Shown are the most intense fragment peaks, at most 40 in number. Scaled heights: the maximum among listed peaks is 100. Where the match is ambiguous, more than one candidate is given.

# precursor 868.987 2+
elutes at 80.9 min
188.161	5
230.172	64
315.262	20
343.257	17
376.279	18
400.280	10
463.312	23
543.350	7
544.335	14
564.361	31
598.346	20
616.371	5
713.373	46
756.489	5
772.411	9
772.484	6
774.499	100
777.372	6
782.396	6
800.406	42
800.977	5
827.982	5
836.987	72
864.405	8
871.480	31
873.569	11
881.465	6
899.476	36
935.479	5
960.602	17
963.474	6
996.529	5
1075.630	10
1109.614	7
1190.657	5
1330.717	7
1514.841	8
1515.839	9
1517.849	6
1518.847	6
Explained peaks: y1 at 376.28, y2 at 463.31, y3 at 564.36, y5 at 774.50, y6 at 873.57, y7 at 960.60, y8 at 1075.63, y9 at 1190.66, b1 at 343.26, b2 at 400.28, b5 at 777.37, b6 at 864.41, b7 at 963.47, y5-H2O at 756.49, y11-CH4SO at 1330.72, b4-CH4SO at 598.35, b5-CH4SO at 713.37, b6-CH4SO at 800.41, b7-CH4SO at 899.48, b8-CH4SO at 996.53, b9-CH4SO at 1109.61, a1 at 315.26, a7 at 935.48, p-CH4SO 2+ at 836.99, whole tag at 230.17
Match: [+229.1629]-LGM[+15.9949]DDSVPITSK[+229.1629]
Probability correct: 99%
Molecular formula: C69[13C]8H131N15[15N]2O25S; Calculated mass: 1735.9432 Da; Bond coverage: 10 of 11; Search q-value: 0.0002; From protein: Protein translocase subunit SecA (secA, Q24MT3); Organism: Desulfitobacterium hafniense; Precursor neutral mass: 1735.959 Da; Residues whose order the peaks leave open: P8-I9

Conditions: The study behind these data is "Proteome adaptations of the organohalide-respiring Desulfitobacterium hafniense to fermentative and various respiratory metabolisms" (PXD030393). Taxonomy: Desulfitobacterium hafniense DCB-2. Sample details: strain: DCB-2; material: cells; extract: OFF-Gel peptide fraction; fraction: 01. Cleaved with trypsin. Recorded with HCD fragmentation (instrument: Orbitrap Fusion Lumos).